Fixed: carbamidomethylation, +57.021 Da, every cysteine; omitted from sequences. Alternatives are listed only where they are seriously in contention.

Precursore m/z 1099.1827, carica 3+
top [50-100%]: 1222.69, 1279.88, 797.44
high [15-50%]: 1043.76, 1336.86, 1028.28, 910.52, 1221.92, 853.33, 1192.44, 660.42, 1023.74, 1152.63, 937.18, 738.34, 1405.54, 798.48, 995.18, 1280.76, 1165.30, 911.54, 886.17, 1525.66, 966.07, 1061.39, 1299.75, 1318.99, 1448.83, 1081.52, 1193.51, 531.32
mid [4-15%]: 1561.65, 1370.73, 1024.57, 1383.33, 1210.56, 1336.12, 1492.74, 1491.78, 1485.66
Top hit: DVVSSHLDGGGSVGEEGVEDAFELLHEINER
Confidence: 99%
Modified residues: none; Theoretical neutral mass: 3294.5277 Da; Share of listed intensity explained: 70%; Bonds covered: 20 of 30; Order taken from the database: D1-V2, G11-V13, G14-E16, G17-E19, I28-E30
Assignments: 531.32 [y4] | 660.42 [y5] | 738.34 [b7] | 797.44 [y6] | 798.48 [y6 isotope] | 853.33 [b8] | 886.17 [y15^2] | 910.52 [y7] | 911.54 [y7 isotope] | 937.18 [y26^3] | 966.07 [y27^3] | 995.18 [y28^3] | 1023.74 [y8] | 1028.28 [y29^3] | 1043.76 [y18^2] | 1152.63 [y9] | 1165.30 [y21^2] | 1210.56 [b13] | 1221.92 [y23^2] | 1279.88 [y24^2] | 1299.75 [y10] | 1318.99 [b26^2] | 1336.12 [y25^2] | 1370.73 [y11] | 1383.33 [b27^2] | 1485.66 [y12] | 1491.78 [y28^2] | 1525.66 [b16] | 1561.65 [b30^2]

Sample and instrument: The sample was taken from Oryza sativa. Recorded for this sample: material: undifferentiated cultured cells; extract: tryptic digest. Digestion: trypsin. Spectrometer: LTQ Orbitrap. The fragment scans are low resolution (about ±0.5 m/z).